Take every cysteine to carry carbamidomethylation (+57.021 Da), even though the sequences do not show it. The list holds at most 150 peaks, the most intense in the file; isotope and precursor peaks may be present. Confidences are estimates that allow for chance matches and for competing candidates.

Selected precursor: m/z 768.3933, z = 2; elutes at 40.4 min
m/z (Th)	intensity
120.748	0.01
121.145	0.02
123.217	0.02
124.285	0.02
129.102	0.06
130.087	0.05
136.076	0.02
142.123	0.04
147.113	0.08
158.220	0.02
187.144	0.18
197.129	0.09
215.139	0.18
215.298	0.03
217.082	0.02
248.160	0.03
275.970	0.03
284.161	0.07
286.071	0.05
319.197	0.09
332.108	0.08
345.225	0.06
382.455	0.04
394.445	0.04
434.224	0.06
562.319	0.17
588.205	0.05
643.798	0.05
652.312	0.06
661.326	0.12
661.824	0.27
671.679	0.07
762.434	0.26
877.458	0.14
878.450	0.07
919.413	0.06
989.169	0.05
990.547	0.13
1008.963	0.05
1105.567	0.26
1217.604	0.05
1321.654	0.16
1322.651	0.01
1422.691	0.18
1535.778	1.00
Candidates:
- LTSEDLDSIKDATK	0.99
Modifications: none | Monoisotopic mass: 1534.7726 Da | Error: -0.4 ppm | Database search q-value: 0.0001 | Taxon: Plasmodium falciparum | Observed mass: 1534.772 Da | Residues the ladder does not order: S3-E4, S8-I9
Ion assignments: 147.113 = y1, 248.160 = y2, 319.197 = y3, 434.224 = y4, 562.319 = y5, 762.434 = y7, 877.458 = y8, 990.547 = y9, 1105.567 = y10, 1321.654 = y12, 661.326 = y12++, 1422.691 = y13, 215.139 = b2, 1217.604 = b11, 129.102 = y1-H2O, 130.087 = y1-NH3, 652.312 = y12-H2O++, 197.129 = b2-H2O, 284.161 = b3-H2O, 187.144 = a2, 1535.778 = prec, 217.082 = internal SE, 332.108 = internal SED, 1322.651 = y12 iso1

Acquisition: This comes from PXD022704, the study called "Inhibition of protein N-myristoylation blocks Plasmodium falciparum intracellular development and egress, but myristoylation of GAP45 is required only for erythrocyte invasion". Sample species: Plasmodium falciparum 3D7. Recorded for this sample: strain: 3D7; material: schizont-stage parasites (saponin-lysed infected erythrocytes); treatment: vehicle (DMSO); time: 11 hours labelling, 34 to 45 hours post-invasion; medium: RPMI 1640 with Albumax II; extract: YnMyr-labelled proteins, neutravidin enriched. Proteins were subjected to digestion with trypsin. MS/MS acquired on Q Exactive.